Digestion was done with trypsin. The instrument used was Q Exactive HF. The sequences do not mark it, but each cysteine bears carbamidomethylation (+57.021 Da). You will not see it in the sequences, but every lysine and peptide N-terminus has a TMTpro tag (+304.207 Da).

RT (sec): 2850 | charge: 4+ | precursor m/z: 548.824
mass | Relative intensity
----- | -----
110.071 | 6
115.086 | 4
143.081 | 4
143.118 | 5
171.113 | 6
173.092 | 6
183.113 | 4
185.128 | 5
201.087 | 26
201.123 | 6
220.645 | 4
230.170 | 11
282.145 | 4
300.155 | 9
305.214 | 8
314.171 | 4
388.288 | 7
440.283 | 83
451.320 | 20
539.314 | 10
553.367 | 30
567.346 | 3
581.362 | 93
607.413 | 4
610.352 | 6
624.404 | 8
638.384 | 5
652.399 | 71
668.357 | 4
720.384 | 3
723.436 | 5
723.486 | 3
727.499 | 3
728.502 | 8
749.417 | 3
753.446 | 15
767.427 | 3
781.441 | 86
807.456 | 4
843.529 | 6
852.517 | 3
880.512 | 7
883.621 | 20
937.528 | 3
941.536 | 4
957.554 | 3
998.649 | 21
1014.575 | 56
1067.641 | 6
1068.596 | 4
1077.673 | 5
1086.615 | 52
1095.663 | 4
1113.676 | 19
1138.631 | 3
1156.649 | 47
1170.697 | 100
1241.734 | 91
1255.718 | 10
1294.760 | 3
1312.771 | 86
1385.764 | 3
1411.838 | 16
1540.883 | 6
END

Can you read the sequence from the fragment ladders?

The neutral mass of the precursor (m/z 548.824, 4+) is 2191.267 Da.

y series, reading in from the C-terminus, initial value water plus a proton (19.018):
y1 451.320: +432.302 = K(+304.21)
y2 883.621: +432.301 = K(+304.21)
y3 998.649: +115.028 = D
y4 1113.676: +115.027 = D
y5 1170.697: +57.021 = G
y6 1241.734: +71.037 = A
y7 1312.771: +71.037 = A
y8 1411.838: +99.067 = V
y9 1540.883: +129.045 = E
Step from the final y ion to the whole peptide (MH+): 651.39 = residues left unassigned

Reading the b ions from the N-terminus, with a proton (1.007) as the start:
b2 581.362: +580.355 = maybe L/I + Y, after taking off the terminal +304.21; order not shown
b3 652.399: +71.037 = A
b4 781.441: +129.042 = E
b5 880.512: +99.071 = V

Putting the steps together: [580.355]AEVAAGDDKK. This is not a full sequence.

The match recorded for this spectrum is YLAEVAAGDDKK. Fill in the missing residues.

- [TMTpro]-YL: calculated 580.355, observed 580.355
The peptide's calculated mass is 2191.267 Da.

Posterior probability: 99%
Assignments: 1170.697 [y5], 581.362 [b2], 1241.734 [y6], 781.441 [b4], 1312.771 [y7], 440.283 [a1], 652.399 [b3], 553.367 [a2], 201.087 [int AE], 998.649 [y3], 883.621 [y2], 451.320 [y1], 1113.676 [y4], 1411.838 [y8], 753.446 [a4], 300.155 [int AEV], 305.214 [whole tag], 624.404 [a3], 880.512 [b5], 171.113 [int VA], 173.092 [int AE-CO], 1540.883 [y9], 185.128 [int LA], 143.118 [int VA-CO], 115.086 [int AA-CO], 314.171 [int LAE], 1095.663 [y4-H2O], 282.145 [int AEV-H2O], 143.081 [int AA], 852.517 [a5], 720.384 [int GDDK], 1294.760 [y7-H2O]